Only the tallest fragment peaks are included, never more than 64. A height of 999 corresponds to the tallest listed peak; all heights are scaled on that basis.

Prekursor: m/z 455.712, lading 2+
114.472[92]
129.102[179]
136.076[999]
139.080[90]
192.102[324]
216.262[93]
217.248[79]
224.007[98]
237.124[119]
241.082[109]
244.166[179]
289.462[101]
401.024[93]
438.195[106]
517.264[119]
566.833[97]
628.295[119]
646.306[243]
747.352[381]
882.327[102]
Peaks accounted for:
- 244.17: y2 +PK
- 517.26: y5 +EGS
- 646.31: y6 +E
- 747.35: y7 +T
- 129.10: y1-H2O
- 628.30: y6-H2O
- 237.12: a2
- 136.08: imm(Y)
Candidates:
1) YTEEGSPK | near certain
Mods: none; Chemical formula: C39H59N9O16; Explained intensity: 63%; Bonds covered: 4 of 7

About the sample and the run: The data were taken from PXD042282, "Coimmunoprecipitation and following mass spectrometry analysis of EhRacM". Species of origin: Entamoeba histolytica HM-1:IMSS. Experimental condition: strain: HM-1:IMSS; material: trophozoites; genotype: empty vector (pEhEx-HA mock); treatment: DSP crosslinking; medium: BIS medium; extract: anti-HA co-immunoprecipitation eluate. The sample was digested using trypsin. Note that the instrument was Orbitrap Fusion Lumos.